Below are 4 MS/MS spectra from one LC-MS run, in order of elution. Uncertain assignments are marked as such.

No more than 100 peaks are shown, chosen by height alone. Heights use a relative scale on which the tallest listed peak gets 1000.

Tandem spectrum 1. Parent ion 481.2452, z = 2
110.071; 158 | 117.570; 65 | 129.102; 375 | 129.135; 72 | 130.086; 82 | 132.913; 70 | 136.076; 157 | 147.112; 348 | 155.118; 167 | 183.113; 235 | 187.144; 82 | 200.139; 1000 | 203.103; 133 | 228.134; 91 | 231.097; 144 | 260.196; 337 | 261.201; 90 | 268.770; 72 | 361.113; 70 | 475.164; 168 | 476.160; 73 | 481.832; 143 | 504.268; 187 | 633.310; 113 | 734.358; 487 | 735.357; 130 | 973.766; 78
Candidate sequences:
1) NLTEEDIK, 0.90
PTMs: none
Chemical formula: C40H68N10O17
Monoisotopic mass: 960.4764 Da
Cleavages seen: 5 of 7
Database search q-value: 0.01
Fragment assignments: 129.102 y1-18, 130.086 y1-17, 147.112 y1, 200.139 a2, 203.103 internal TE-28, 228.134 b2, 231.097 internal TE, 260.196 y2, 261.201 y2 13C, 475.164 internal TEED, 504.268 y4, 633.310 y5, 734.358 y6, 735.357 y6 13C

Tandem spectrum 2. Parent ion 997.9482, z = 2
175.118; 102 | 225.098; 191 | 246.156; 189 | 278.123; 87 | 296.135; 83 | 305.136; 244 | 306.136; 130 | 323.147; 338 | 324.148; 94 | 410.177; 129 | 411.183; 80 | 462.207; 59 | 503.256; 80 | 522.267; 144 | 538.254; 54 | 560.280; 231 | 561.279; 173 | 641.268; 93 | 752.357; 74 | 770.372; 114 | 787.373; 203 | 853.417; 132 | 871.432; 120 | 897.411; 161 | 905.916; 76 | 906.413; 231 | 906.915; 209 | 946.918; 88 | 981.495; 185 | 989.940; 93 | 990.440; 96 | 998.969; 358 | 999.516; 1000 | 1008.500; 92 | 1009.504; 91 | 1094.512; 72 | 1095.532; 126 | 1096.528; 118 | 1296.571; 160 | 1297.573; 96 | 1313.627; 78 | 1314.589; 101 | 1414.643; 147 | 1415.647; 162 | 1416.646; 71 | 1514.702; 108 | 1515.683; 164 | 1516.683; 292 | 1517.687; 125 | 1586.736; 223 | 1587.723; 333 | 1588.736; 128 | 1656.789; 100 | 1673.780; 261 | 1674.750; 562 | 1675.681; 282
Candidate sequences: unassigned

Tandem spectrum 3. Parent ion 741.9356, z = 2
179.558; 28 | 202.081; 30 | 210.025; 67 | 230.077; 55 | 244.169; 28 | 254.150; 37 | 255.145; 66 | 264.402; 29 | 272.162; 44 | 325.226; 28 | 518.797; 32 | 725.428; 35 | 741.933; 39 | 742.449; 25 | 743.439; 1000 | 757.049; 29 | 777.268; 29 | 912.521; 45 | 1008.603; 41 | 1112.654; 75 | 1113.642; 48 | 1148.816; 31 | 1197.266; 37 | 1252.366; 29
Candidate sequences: no confident match

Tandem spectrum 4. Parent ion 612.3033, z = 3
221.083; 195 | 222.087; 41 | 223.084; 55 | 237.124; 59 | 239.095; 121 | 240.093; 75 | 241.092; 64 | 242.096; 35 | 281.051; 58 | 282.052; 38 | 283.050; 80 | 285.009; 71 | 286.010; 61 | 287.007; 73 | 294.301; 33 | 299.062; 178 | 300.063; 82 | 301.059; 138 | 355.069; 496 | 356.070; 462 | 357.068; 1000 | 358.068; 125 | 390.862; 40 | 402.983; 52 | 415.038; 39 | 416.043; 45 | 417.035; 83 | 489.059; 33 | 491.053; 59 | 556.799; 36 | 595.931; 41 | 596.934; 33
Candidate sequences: no reliable match

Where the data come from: Sample conditions: organism: Plasmodium falciparum. The digesting enzyme was trypsin. Fragmented by HCD.